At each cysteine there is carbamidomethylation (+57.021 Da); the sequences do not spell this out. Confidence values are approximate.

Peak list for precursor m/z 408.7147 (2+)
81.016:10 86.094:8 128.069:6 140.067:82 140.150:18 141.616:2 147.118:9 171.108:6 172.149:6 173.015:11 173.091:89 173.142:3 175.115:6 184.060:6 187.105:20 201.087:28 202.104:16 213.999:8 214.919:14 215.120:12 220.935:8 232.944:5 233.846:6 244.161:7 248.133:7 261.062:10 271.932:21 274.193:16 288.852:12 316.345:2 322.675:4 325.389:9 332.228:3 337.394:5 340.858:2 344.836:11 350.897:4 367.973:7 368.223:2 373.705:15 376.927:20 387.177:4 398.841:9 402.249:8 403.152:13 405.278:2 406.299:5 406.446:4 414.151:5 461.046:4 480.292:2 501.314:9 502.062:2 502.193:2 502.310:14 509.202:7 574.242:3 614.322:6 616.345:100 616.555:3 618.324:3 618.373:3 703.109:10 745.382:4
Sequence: AEDVQVR (probable)
Formula: C33H57N11O13
Calculated mass: 815.4137 Da
Mass error: +1.4 ppm
Cleavages seen: 4 of 6
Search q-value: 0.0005
Taxon: Haloferax mediterranei
Stretches of unproven order: Q5-R7
Ions assigned: 173.09 -> a2, 201.09 -> b2, 402.25 -> y3, 501.31 -> y4, 616.35 -> y5, 745.38 -> y6

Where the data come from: The origin of the sample is Haloferax mediterranei ATCC 33500. Conditions of this sample: strain: R-4 (ATCC 33500); material: membrane fraction (detergent micelles); genotype: wild type; treatment: anaerobic with 50 mM nitrate (denitrifying); time: 6 days anaerobic incubation; medium: 20% salt water with 0.5% yeast extract; extract: Triton X-100 solubilised membrane proteins; method: reversed-phase peptide LC, positive ESI QTOF, Auto MS/MS. For digestion, trypsin was used. The technique used to fragment the peptides was CID.